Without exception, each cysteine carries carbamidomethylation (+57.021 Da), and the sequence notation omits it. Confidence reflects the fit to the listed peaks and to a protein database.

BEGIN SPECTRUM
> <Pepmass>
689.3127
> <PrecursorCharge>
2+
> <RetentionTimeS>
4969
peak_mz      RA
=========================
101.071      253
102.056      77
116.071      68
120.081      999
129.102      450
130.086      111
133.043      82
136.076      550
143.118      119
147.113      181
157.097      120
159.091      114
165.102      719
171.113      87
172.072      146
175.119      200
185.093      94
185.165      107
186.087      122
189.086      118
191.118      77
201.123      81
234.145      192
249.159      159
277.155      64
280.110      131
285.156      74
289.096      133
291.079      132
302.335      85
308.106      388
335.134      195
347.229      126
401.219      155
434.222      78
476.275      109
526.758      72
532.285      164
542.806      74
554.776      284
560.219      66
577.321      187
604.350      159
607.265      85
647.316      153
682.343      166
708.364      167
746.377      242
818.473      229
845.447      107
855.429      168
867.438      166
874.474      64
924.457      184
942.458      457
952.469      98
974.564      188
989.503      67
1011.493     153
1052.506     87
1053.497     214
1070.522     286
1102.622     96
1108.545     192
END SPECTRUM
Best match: FCQSFMTELSK
Estimated confidence: 99%
Modifications: only the fixed ones | Molecular formula: C60H92N14O19S2 | Precursor error: +0.3 ppm | Explained intensity: 44% | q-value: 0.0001 | Precursor neutral mass: 1376.611 Da | Order taken from the database: F1-C2
Peak labels: 147.113 [y1]; 234.145 [y2]; 347.229 [y3]; 476.275 [y4]; 577.321 [y5]; 708.364 [y6]; 855.429 [y7]; 942.458 [y8]; 1070.522 [y9]; 308.106 [b2]; 129.102 [y1-H2O]; 130.086 [y1-NH3]; 924.457 [y8-H2O]; 1052.506 [y9-H2O]; 1053.497 [y9-NH3]; 526.758 [y9-H2O(2+)]; 607.265 [y10-NH3(2+)]; 280.110 [a2]; 101.071 [imm. Q]; 102.056 [imm. E]; 120.081 [imm. F]; 133.043 [imm. C(cam)]

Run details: Cleaved with trypsin.